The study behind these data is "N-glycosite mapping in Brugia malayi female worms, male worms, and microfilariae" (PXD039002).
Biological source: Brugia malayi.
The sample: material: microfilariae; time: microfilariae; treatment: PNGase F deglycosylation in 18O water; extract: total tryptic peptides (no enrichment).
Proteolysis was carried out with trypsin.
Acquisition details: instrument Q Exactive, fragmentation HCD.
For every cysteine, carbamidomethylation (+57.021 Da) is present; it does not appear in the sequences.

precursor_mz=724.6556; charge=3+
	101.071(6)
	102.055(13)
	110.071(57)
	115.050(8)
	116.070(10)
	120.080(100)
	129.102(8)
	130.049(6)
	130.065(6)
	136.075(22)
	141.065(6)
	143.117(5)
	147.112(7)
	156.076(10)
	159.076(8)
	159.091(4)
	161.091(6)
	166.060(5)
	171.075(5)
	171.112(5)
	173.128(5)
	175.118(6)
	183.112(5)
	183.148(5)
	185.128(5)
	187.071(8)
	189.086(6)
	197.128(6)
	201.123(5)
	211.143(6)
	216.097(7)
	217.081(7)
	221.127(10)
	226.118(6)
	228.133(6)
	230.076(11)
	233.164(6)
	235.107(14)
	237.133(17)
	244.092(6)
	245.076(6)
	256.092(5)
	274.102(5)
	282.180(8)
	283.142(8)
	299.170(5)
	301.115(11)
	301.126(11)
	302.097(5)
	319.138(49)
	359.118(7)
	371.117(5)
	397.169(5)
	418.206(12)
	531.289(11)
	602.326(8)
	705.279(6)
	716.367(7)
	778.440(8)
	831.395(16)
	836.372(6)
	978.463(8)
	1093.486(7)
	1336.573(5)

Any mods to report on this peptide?
Nope.

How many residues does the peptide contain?
20 residues.

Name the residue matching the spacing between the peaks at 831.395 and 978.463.
That is a gap of 147.068, so it matches phenylalanine (F) (residue mass 147.068).

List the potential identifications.
STNGDTFLGGEDFDNALVHY
How sure: very strong
Other possibilities: n/a

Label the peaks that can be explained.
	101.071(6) [?]
	102.055(13) [E immonium]
	110.071(57) [H immonium]
	115.050(8) [int GG]
	116.070(10) [?]
	120.080(100) [F immonium]
	129.102(8) [?]
	130.049(6) [?]
	130.065(6) [?]
	136.075(22) [Y immonium]
	141.065(6) [?]
	143.117(5) [int LG-CO]
	147.112(7) [?]
	156.076(10) [?]
	159.076(8) [int GE-CO]
	159.091(4) [?]
	161.091(6) [a2]
	166.060(5) [?]
	171.075(5) [b2-H2O]
	171.112(5) [int LG]
	173.128(5) [?]
	175.118(6) [?]
	183.112(5) [?]
	183.148(5) [?]
	185.128(5) [int AL]
	187.071(8) [int GE]
	189.086(6) [b2]
	197.128(6) [?]
	201.123(5) [?]
	211.143(6) [?]
	216.097(7) [int TN]
	217.081(7) [int DT]
	221.127(10) [?]
	226.118(6) [?]
	228.133(6) [int LGG]
	230.076(11) [int DN]
	233.164(6) [?]
	235.107(14) [?]
	237.133(17) [int VH]
	244.092(6) [int GGE]
	245.076(6) [int ED]
	256.092(5) [int GDT-H2O]
	274.102(5) [int GDT]
	282.180(8) [?]
	283.142(8) [?]
	299.170(5) [int NAL]
	301.115(11) [int DNA]
	301.126(11) [y2-H2O]
	302.097(5) [int GED]
	319.138(49) [y2]
	359.118(7) [int GGED]
	371.117(5) [?]
	397.169(5) [?]
	418.206(12) [y3]
	531.289(11) [y4]
	602.326(8) [y5]
	705.279(6) [b7-H2O]
	716.367(7) [y6]
	778.440(8) [?]
	831.395(16) [y7]
	836.372(6) [b8]
	978.463(8) [y8]
	1093.486(7) [y9]
	1336.573(5) [y12]

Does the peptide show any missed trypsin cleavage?
None were missed.

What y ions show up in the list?
y2, y3, y4, y5, y6, y7, y8, y9 and y12.